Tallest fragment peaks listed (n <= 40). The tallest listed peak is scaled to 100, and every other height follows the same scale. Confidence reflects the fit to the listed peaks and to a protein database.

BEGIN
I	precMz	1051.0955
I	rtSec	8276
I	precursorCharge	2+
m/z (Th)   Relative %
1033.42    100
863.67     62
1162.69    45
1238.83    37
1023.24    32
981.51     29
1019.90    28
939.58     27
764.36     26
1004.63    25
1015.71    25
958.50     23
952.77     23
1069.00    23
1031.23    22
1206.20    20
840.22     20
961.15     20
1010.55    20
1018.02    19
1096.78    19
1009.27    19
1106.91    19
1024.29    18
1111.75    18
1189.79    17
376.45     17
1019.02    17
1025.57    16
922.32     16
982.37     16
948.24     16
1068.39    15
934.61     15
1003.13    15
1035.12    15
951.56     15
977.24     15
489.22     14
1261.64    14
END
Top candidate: [TMT6plex]-YEEIVK[Acetyl]EVSTYIK[TMT6plex]
Confidence: high, 99%
Calculated monoisotopic mass: 2100.1760 Da | Precursor mass error: +0.2 ppm | Bonds covered: 7 of 12 | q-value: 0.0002 | Residues whose order the peaks leave open: Y1-I4, S9-Y11
Interpreted peaks: 376.45 y1, 489.22 y2, 939.58 y6, 1238.83 y8, 764.36 b4, 1033.42 b6, 1162.69 b7, 1261.64 b8, 1015.71 b6-H2O, 863.67 b5 or b12++

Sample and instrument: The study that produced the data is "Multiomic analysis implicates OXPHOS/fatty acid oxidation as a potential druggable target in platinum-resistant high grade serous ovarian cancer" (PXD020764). The sample was obtained from Homo sapiens. Experimental condition: material: cells; health: high grade serous ovarian cancer; extract: acetyl-lysine peptide enrichment (acetylome); multiplexed conditions: cell line pairs (platinum-sensitive and resistant), carboplatin 8 h, 24 h or vehicle, plus bridge channel. Protein digestion was performed with trypsin. Peptides were fragmented with CID and the spectra were recorded on Orbitrap Fusion. Fragment masses are of low resolution, good to about 0.5 m/z.